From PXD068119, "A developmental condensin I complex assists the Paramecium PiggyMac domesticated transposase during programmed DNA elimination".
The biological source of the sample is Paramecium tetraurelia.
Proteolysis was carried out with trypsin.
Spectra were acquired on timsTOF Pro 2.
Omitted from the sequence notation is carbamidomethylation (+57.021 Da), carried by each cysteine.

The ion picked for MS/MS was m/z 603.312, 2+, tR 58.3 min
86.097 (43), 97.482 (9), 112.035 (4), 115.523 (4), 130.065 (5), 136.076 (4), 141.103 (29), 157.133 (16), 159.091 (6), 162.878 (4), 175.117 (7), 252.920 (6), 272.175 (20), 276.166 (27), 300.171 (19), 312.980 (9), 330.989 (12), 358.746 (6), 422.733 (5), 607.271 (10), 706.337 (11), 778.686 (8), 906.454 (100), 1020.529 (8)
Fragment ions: 86.097 [Imm-L/I], 159.091 [Imm-W], 175.117 [y1], 272.175 [a2], 276.166 [y2], 300.171 [b2], 607.271 [y5], 706.337 [y6], 906.454 [y8]
Suggested sequence: LWSLVTDDTR (confidence 99%)
PTMs: none; Elemental formula: C53H84N14O18; Intensity explained: 66%; Bonds covered: 5 of 9; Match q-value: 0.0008; Source protein: Chromosome undetermined scaffold_54, whole genome shotgun sequence (GSPATT00017785001, A0DK89); Protein's organism: Paramecium tetraurelia; Order not shown by the fragments: L1-W2, S3-L4, T6-D8